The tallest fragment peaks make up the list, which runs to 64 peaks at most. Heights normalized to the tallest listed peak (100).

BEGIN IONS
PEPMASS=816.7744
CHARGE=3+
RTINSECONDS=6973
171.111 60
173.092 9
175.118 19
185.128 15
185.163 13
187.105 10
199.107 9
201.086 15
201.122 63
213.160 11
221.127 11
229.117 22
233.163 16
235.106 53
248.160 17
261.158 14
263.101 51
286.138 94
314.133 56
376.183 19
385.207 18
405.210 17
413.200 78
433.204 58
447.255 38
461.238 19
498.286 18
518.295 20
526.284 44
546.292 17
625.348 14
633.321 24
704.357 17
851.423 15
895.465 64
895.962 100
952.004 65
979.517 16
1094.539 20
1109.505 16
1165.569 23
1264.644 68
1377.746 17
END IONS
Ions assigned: 248.160 is y2, 447.255 is y4, 633.321 is y6, 704.357 is y7, 851.423 is y8, 979.517 is y9, 1094.539 is y10, 1165.569 is y11, 1264.644 is y12, 1377.746 is y13, 895.465 is y17 2+, 952.004 is y18 2+, 171.111 is b2, 286.138 is b3, 433.204 is b4, 546.292 is b5, 405.210 is a4, 518.295 is a5, 185.163 is internal-VI-CO, 199.107 is internal-PT, 201.122 is internal-ID-CO, 213.160 is internal-VI, 229.117 is internal-ID, 233.163 is internal-FI-CO, 235.106 is internal-DF-CO, 261.158 is internal-FI, 263.101 is internal-DF, 314.133 is internal-PTD, 376.183 is internal-IDF, 413.200 is internal-PTDV, 526.284 is internal-PTDVI, 895.962 is y17 2+ isotope
Peptide candidates:
1. GIDFILPTDVIVADKFAADAQTK: secure, 99%
Modifications: none
Chemical formula: C112H178N26O35
Calculated monoisotopic mass: 2447.2948 Da
Precursor mass error: +2.7 ppm
Explained intensity: 88%
Source protein: Phosphoglycerate kinase (PANT1444_LOCUS16923, A0A7S0F4H3)
Protein positions: 296-318
Precursor neutral mass: 2447.301 Da

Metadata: Sample species: Phaeocystis antarctica. The digesting enzyme was trypsin. Instrument: Q Exactive.